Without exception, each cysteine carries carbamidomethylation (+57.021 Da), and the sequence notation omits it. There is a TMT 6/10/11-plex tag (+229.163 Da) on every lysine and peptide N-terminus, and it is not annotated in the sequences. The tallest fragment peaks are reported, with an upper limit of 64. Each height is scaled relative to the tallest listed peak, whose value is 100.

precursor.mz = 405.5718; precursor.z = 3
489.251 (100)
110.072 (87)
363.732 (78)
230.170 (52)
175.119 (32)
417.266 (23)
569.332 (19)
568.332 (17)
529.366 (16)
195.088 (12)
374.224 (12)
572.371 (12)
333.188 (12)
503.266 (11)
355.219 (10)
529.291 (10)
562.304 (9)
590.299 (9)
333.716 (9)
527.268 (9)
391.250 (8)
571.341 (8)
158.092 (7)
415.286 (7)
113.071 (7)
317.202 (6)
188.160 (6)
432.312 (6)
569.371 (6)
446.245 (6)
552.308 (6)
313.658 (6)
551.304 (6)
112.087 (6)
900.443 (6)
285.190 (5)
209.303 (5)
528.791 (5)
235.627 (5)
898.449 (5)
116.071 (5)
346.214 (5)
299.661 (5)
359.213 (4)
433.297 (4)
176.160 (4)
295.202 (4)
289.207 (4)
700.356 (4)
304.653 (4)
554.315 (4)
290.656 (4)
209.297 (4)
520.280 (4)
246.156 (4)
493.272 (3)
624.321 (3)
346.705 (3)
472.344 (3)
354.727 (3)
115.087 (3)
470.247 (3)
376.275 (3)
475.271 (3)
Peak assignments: 376.275 = y1 +K, 433.297 = y2 +G, 295.202 = y3 2+ +R, 363.732 = y4 2+ +H, 317.202 = b1 +S, 374.224 = b2 +G, 489.251 = b3 +D, 313.658 = b4 2+ +H, 415.286 = y2-H2O, 572.371 = y3-NH3, 355.219 = y4-NH3 2+, 304.653 = b4-H2O 2+, 289.207 = a1, 110.072 = imm. H, 112.087 = imm. R-NH3, 230.170 = intact tag
Peptide: SGDHRGK
P(correct): 99%
Modifications: only the fixed ones | Molecular formula: C45[13C]8H89N15[15N]2O15 | Share of listed intensity explained: 52% | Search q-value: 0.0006 | From protein: Phosphatidylethanolamine-binding protein 1 (PEBP1, P30086) | Taxon: Homo sapiens | Observed mass: 1213.694 Da | Residues the ladder does not order: none
Further peaks fit a co-eluting peptide: ESGSPGHSAR/3 at m/z 405.21, with 175.119 = y1, 246.156 = y2, 333.188 = y3, 446.245 = b2, 470.247 = y4, 503.266 = b3, 527.268 = y5, 590.299 = b4, 624.321 = y6

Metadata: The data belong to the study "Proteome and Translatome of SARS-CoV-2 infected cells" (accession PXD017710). Sample origin: Homo sapiens. Proteins were proteolysed with trypsin. Instrument = Q Exactive HF; fragmentation = HCD.